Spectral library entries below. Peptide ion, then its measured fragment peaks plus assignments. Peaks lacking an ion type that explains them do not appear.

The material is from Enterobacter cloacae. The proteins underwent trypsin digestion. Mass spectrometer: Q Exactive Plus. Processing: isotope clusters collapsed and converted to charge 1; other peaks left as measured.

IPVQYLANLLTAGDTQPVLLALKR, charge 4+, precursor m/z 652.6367
186.088 2 internal AN
197.129 4 internal PV
212.104 3 internal TQ-H2O
215.140 2 internal LT
230.114 4 internal TQ
310.213 3 b3
325.188 4 internal PVQ
327.131 2 internal DTQ-H2O
345.141 7 internal DTQ
416.300 3 y3
438.271 2 b4
487.335 8 y4
488.251 3 internal PVQY
600.421 9 y5
601.338 8 b5
672.374 5 internal PVQYLA
713.505 10 y6
785.456 7 b7
798.477 3 y15++
812.574 5 y7
871.504 3 a8
882.476 7 b8-NH3
899.501 52 b8
909.626 100 y8
995.558 5 b9-NH3
1012.585 24 b9
1020.663 7 y9-NH3
1037.686 8 y9
1138.732 10 y10
1208.705 2 b11-H2O
1226.716 2 b11
1253.763 2 y11
1292.765 3 y12-H2O
1310.781 26 y12
1381.820 14 y13
1451.797 2 b14-H2O
1464.854 4 y14-H2O
1482.866 33 y14
1552.847 2 b15-H2O
1570.864 6 b15
1680.899 3 b16-H2O
Probability: 98%

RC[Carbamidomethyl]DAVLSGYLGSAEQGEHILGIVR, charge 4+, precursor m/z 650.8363
201.124 4 internal LS
274.188 4 y2
414.162 6 b3-H2O
444.295 14 y4
503.203 10 b4
557.380 14 y5
602.273 42 b5
625.851 4 y11++
670.463 10 y6
715.355 14 b6
781.427 5 y15-NH3++
802.392 5 b7
807.526 14 y7
841.404 10 b8-H2O
859.410 58 b8
943.505 6 y18++
993.595 15 y9
994.476 6 a9
1022.476 45 b9
1104.625 8 y10-NH3
1121.649 12 y10
1232.685 6 y11-H2O
1321.730 13 y12
1408.754 16 y13
1448.753 12 y14-NH3
1465.776 100 y14
1578.864 30 y15
Probability: 99%

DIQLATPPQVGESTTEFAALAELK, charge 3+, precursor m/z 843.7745
201.123 17 a2
226.118 4 internal PQ
229.118 12 b2
242.150 6 internal IQ
260.197 9 y2
313.187 3 internal QLA
323.171 8 internal PPQ
357.177 34 b3
371.229 4 y3-H2O
389.240 5 y3
422.240 8 internal PPQV
460.278 11 y4
470.261 16 b4
479.263 3 internal PPQVG
523.286 5 b5-H2O
541.298 12 b5
573.361 9 y5
608.303 10 internal PPQVGE
624.333 5 b6-H2O
642.347 10 b6
644.399 13 y6
715.439 12 y7
862.508 19 y8
991.549 13 y9
1092.593 18 y10
1193.642 8 y11
1280.674 12 y12
1409.714 5 y13
1466.737 18 y14
1565.808 5 y15
1790.918 15 y17
1869.959 11 y18-H2O
1887.969 100 y18
1989.019 7 y19
Probability: 99%